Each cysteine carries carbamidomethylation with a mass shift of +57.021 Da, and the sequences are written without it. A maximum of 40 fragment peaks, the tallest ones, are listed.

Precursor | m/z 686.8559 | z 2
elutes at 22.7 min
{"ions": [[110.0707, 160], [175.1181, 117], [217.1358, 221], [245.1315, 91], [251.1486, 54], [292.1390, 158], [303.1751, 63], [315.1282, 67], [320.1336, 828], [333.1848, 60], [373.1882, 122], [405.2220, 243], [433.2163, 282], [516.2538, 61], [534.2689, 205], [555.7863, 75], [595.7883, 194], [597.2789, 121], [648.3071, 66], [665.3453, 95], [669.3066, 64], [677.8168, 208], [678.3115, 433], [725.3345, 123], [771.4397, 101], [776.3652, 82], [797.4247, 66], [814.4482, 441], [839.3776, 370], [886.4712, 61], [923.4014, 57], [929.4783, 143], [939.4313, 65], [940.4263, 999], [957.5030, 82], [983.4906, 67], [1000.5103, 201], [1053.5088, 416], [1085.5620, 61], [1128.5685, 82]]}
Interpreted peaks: 175.1181 [y1 +R], 333.1848 [y3 +SA], 814.4482 [y7], 929.4783 [y8 +D], 1000.5103 [y9 +A], 1128.5685 [y10 +Q], 245.1315 [b2 +ML], 373.1882 [b3 +Q], 797.4247 [y7-NH3], 983.4906 [y9-NH3], 555.7863 [y10-H2O²⁺], 217.1358 [a2], 315.1282 [int. QAD]
Possible identities: {"MLQADPNK[+43.0058]VSAR": "very likely, 90%"}
Modifications: carbamylation on K8
Calculated monoisotopic mass: 1371.6929 Da
Precursor mass error: +3.2 ppm
Cleavages seen: 6 of 11
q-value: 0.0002
Protein: RNA-splicing ligase RtcB homolog (RTCB, Q9Y3I0)
Organism: Homo sapiens
Neutral mass: 1371.697 Da

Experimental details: Taxonomy: Homo sapiens. The sample: material: colon biopsy tissue; clinical group: severe ulcerative colitis; treatment: none (no infliximab history). Digestion enzyme: trypsin. These are HCD spectra acquired on Orbitrap Exploris 480.